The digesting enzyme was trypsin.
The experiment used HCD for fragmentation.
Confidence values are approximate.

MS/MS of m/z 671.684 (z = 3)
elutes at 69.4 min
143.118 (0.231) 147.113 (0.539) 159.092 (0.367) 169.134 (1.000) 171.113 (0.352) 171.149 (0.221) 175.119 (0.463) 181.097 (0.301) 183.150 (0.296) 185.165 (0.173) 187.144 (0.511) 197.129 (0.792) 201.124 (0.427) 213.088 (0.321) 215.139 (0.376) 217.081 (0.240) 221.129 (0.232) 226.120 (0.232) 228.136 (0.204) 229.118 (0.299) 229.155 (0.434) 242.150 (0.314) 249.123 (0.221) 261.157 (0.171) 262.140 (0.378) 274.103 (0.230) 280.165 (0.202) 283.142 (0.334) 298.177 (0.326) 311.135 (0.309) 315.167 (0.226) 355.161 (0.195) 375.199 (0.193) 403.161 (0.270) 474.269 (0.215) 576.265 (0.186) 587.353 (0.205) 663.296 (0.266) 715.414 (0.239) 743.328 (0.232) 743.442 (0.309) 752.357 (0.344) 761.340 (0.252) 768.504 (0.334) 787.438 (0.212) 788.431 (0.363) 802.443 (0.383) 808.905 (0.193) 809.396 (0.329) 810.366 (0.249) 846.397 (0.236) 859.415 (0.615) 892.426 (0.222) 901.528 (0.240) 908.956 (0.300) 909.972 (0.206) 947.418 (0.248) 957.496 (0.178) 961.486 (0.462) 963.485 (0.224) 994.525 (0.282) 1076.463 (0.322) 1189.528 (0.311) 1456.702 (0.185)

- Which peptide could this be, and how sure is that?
  VPVTISNLIEHFSAQDDK - 0.99

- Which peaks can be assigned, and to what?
  147.113	y1
262.140	y2
576.265	y5
663.296	y6
810.366	y7
947.418	y8
1076.463	y9
1189.528	y10
752.357	y13 2+
808.905	y14 2+
859.415	y15 2+
908.956	y16 2+
957.496	y17 2+
197.129	b2
169.134	a2
280.165	int PVT-H2O
298.177	int PVT
315.167	int ISN